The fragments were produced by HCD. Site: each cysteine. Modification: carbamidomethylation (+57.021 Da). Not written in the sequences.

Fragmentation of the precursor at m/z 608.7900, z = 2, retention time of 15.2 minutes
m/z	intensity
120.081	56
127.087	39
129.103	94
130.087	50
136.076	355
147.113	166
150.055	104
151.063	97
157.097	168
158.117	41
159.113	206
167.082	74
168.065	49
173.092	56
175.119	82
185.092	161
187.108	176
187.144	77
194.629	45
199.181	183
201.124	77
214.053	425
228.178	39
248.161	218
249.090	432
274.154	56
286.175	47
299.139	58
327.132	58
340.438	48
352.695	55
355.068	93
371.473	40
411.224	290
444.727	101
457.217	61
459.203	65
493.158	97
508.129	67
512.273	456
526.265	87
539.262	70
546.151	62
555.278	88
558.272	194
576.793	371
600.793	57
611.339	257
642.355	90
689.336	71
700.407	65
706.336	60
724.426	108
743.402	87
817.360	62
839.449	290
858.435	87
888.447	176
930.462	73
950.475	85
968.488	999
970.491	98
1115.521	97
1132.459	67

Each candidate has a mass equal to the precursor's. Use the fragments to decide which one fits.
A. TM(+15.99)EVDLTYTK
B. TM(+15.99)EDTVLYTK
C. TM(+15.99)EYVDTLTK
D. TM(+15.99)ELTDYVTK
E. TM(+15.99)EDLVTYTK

Answer: E, TM(+15.99)EDLVTYTK.

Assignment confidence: 99%
Fragment annotation: 129.103 [y1-18]; 130.087 [y1-17]; 136.076 [imm(Y)]; 147.113 [y1]; 185.092 [b2-64]; 201.124 [int. VT]; 248.161 [y2]; 249.090 [b2]; 411.224 [y3]; 493.158 [b4]; 512.273 [y4]; 526.265 [y9-64^2]; 558.272 [y9^2]; 576.793 [precursor-64^2]; 611.339 [y5]; 724.426 [y6]; 839.449 [y7]; 950.475 [y8-18]; 968.488 [y8]; 1115.521 [y9]